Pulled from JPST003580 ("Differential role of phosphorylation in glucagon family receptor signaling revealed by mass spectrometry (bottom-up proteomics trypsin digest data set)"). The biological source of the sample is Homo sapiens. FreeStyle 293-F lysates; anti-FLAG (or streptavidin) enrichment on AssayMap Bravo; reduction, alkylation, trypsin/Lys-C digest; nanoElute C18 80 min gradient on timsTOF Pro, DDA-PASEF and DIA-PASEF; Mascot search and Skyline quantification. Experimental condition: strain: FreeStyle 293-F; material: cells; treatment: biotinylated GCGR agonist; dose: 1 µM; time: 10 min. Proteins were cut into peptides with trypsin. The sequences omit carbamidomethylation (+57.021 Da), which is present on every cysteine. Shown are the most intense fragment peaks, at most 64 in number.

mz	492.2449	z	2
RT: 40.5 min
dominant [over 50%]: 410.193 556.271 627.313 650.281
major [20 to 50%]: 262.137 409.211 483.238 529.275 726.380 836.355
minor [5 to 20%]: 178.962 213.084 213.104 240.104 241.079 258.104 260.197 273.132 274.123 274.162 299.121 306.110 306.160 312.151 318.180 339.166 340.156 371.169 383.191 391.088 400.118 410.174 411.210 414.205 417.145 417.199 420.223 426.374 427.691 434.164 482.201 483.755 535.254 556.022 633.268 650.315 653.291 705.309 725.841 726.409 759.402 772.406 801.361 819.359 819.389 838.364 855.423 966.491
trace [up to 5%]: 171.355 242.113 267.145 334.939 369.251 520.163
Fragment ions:
- 241.079: b2-NH3
- 258.104: b2
- 262.137: y2
- 318.180: internal VAF
- 339.166: b3-H2O
- 340.156: b3-NH3
- 409.211: y3
- 483.238: precursor-H2O^2
- 556.271: y4
- 627.313: y5
- 726.380: y6
- 819.359: b7-H2O
- 855.423: y7
Peptide matches:
#1 QEVAFFDK (prob. 99%)
Modified residues: none | Formula: C46H66N10O14 | Calculated mass: 982.4760 Da | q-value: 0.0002 | Order taken from the database: D7-K8